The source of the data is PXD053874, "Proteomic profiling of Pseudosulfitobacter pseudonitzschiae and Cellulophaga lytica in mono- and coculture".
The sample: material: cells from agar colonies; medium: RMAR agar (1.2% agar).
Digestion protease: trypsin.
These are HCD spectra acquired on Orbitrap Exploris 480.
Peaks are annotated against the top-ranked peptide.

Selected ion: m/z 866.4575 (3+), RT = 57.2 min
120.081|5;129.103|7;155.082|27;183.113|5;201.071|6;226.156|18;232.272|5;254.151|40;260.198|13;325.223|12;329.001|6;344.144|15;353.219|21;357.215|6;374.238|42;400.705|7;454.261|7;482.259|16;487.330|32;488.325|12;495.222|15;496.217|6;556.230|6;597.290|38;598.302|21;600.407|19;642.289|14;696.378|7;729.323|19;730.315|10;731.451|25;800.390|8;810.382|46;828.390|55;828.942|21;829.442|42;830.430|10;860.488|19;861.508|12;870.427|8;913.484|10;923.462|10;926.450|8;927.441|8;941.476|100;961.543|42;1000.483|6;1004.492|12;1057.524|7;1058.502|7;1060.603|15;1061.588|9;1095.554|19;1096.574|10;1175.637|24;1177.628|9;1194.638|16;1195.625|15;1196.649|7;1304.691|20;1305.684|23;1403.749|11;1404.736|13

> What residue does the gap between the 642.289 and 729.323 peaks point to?
Observed difference: 87.034. Matching residue: serine (S). Residue mass: 87.032.

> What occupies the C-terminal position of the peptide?
Lysine, written K.

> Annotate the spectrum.
ion	m/z
y2 +LK	260.198
y3 +N	374.238
y4 +L	487.330
y5 +I	600.407
y6 +M	731.451
y7 +E	860.488
y8 +T	961.543
y9 +V	1060.603
y10 +D	1175.637
y11 +E	1304.691
y12 +V	1403.749
y15^2 +PGV	828.942
b4	495.222
b5 +F	642.289
b6 +S	729.323
b7 +V	828.390
b8 +I	941.476
b10 +PG	1095.554
b11 +V	1194.638
y1-H2O	129.103
y3-NH3	357.215
b7-H2O	810.382
b8-H2O	923.462
b13-H2O	1404.736
a8	913.484
internal PG	155.082
internal PGV	254.151
internal VED	344.144
internal PGVV	353.219
internal PGVVE	482.259
internal PGVVED	597.290
F immonium	120.081
y11 13C	1305.684

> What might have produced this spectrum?
VEHEFSVIPGVVEDVTEMILNLK [0.99]

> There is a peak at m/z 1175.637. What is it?
m/z 1175.637 = y10; the last 10 residues (DVTEMILNLK), charge 1+.

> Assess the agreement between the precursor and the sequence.
theoretical_mz=866.4559; error=+1.9 ppm.